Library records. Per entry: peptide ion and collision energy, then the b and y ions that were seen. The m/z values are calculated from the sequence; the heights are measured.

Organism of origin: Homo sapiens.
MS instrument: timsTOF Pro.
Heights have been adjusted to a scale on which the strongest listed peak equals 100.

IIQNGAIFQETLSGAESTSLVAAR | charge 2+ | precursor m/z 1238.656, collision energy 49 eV
710.420 <100> b7
597.336 <93> b6
1215.637 <79> b11
469.277 <73> b4
416.262 <68> y4
804.457 <63> y8
1619.823 <58> y16
1148.591 <50> y12
1543.812 <40> b15
933.500 <22> y9

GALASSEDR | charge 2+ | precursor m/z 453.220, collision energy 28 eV
400.219 <100> b5
664.290 <89> y6
593.253 <61> y5
777.374 <49> y7
616.294 <49> b7
506.221 <28> y4

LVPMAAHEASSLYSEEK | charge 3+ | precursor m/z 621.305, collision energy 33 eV
825.377 <100> y15^2
547.769 <72> b11^2
675.812 <67> y12^2
711.331 <65> y13^2
640.294 <51> y11^2
1013.479 <47> y9
405.198 <46> y3
492.230 <45> y4
583.327 <45> b6
855.409 <37> y7
512.290 <36> b5
441.253 <36> b4
655.293 <31> y5
942.441 <29> y8
768.377 <27> y6
1094.530 <27> b11

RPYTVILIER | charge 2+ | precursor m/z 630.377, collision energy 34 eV
1103.646 <100> y9
843.509 <94> b7
530.330 <60> y4
617.341 <56> b5
1006.593 <47> y8
417.246 <46> y3
956.593 <46> b8
1085.635 <41> b9
843.530 <39> y7
730.425 <38> b6
518.272 <36> b4
643.414 <29> y5
742.482 <28> y6

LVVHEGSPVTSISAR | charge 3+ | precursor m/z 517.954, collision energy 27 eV
722.383 <100> b7
333.188 <49> y3
620.818 <40> y12^2
635.351 <37> b6
487.767 <34> y10^2
410.222 <31> b8^2
578.330 <29> b5
246.156 <25> y2
733.420 <24> y7
446.272 <22> y4
634.352 <21> y6
533.304 <20> y5
918.504 <13> b9
830.473 <6> y8

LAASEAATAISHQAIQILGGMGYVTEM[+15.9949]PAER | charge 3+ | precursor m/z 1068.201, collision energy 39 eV
763.853 <100> y14^2
895.494 <86> b18^2
661.839 <80> b14^2
619.287 <68> y5
952.515 <67> b20^2
782.410 <62> b16^2
786.399 <50> b9
472.251 <48> y4
1168.530 <46> y10
748.329 <46> y6
1046.546 <42> b22^2
472.240 <40> b5
1435.754 <40> b15
849.377 <37> y7
838.952 <33> b17^2
1413.614 <30> y13
1177.612 <29> b24^2
678.800 <27> y12^2
1111.509 <27> y9
948.445 <14> y8

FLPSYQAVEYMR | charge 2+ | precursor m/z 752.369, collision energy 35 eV
896.429 <100> y7
768.371 <92> y6
697.334 <81> y5
1243.578 <72> y10
1146.525 <51> y9
261.160 <49> b2
445.245 <41> b4
807.404 <32> b7
736.366 <25> b6
1198.578 <24> b10
608.308 <24> b5
469.223 <23> y3
1059.493 <21> y8
598.265 <20> y4
906.472 <20> b8

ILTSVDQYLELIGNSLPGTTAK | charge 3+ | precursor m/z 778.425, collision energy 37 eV
473.254 <100> y10^2
574.320 <100> y6
586.338 <73> y12^2
920.472 <67> b8
514.324 <67> b5
757.409 <65> b7
1171.668 <62> y12
945.500 <57> y10
629.350 <56> b6
687.404 <54> y7
1033.556 <53> b9
319.198 <51> y3
1300.711 <42> y13
1162.599 <41> b10
1275.683 <41> b11
774.436 <33> y8
888.479 <17> y9

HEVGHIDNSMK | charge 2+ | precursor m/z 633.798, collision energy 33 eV
560.258 <100> b5
901.420 <99> y8
594.255 <94> y5
423.199 <82> b4
479.228 <79> y4
673.342 <77> b6
902.411 <65> b8
844.398 <57> y7
788.369 <54> b7
1129.531 <46> y10
707.339 <44> y6
1000.488 <21> y9
365.185 <8> y3

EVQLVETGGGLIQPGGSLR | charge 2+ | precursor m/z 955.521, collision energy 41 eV
714.389 <100> y7
569.329 <51> b5
470.261 <44> b4
1212.670 <40> y13
698.372 <35> b6
1324.711 <30> b13
1196.652 <29> b12
357.177 <24> b3
586.331 <22> y6
1440.781 <13> y15